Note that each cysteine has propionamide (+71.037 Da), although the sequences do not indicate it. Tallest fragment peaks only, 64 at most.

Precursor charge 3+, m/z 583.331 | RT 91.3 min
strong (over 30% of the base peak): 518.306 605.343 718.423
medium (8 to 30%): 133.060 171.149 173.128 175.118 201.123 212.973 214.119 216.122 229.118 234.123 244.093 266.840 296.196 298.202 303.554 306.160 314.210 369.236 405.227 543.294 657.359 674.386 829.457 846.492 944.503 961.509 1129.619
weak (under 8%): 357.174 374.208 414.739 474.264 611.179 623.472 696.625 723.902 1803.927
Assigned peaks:
  175.118 y1 +R
  306.160 y2 +M
  405.227 y3 +V
  518.306 y4 +L
  605.343 y5 +S
  718.423 y6 +L
  846.492 y7 +Q
  961.509 y8 +D
  201.123 b2 +IS
  314.210 b3 +I
  674.386 b6 +VNF
  829.457 y7-NH3
  414.739 y7-H2O^2
  296.196 b3-H2O
  657.359 b6-NH3
  173.128 a2
  214.119 VN internal
  229.118 LD internal
  244.093 DQ internal
  357.174 LDQ internal
Peptide call: ISIVNFLDQLSLVMR
Confidence: confident, 99%
Runners-up: nothing close
Monoisotopic mass: 1746.9702 Da; Intensity explained: 68%; Bond coverage: 11 of 14; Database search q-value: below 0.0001; Observed mass: 1746.971 Da; Order not shown by the fragments: I1-S2, V4-F6

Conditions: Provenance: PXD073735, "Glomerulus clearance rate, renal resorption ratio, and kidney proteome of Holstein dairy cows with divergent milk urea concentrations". The material is from Bos taurus. Recorded for this sample: strain: German Holstein; material: kidney cortex and medulla; medium: total mixed ration, 15% crude protein. The digestion used trypsin. Acquired on Q Exactive HF.